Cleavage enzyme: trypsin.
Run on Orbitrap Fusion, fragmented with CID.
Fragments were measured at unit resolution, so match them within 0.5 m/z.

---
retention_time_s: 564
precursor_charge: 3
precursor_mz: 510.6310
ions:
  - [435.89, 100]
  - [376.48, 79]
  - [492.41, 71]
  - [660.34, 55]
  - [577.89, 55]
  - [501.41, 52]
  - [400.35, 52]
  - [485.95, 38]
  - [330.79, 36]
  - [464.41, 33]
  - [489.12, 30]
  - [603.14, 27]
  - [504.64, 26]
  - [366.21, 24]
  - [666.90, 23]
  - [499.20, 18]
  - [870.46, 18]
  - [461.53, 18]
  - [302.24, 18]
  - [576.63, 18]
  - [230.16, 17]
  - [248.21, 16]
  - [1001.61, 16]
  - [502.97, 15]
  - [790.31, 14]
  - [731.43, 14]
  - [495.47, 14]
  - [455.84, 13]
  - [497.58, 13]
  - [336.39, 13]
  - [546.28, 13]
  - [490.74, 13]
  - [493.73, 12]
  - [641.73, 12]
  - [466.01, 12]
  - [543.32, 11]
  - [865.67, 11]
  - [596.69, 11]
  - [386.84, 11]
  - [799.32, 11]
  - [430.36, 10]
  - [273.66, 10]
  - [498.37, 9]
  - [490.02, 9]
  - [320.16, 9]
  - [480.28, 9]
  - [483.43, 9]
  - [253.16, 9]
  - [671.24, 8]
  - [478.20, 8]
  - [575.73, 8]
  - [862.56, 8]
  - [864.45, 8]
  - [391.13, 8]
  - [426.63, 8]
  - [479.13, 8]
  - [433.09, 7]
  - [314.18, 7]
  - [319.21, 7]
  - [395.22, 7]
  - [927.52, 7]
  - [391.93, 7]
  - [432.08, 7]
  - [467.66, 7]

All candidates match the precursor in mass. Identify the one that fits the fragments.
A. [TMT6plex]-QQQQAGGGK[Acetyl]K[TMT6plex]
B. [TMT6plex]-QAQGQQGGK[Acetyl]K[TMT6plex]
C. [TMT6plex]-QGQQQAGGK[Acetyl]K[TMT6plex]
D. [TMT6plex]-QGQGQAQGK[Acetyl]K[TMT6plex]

C.

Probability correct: 99%
Identified fragments:
  273.66 y(2)(2+)
  302.24 y(3)(2+)
  330.79 y(4)(2+)
  366.21 y(5)(2+)
  376.48 y(1)
  391.13 b(5)-H2O(2+)
  400.35 b(5)(2+)
  426.63 b(6)-H2O(2+)
  430.36 y(6)(2+)
  435.89 b(6)(2+)
  464.41 b(7)(2+)
  504.64 precursor-H2O(3+)
  543.32 b(3)
  546.28 y(2)
  577.89 b(9)(2+)
  660.34 y(4)
  671.24 b(4)
  731.43 y(5)
  799.32 b(5)
  870.46 b(6)
  927.52 b(7)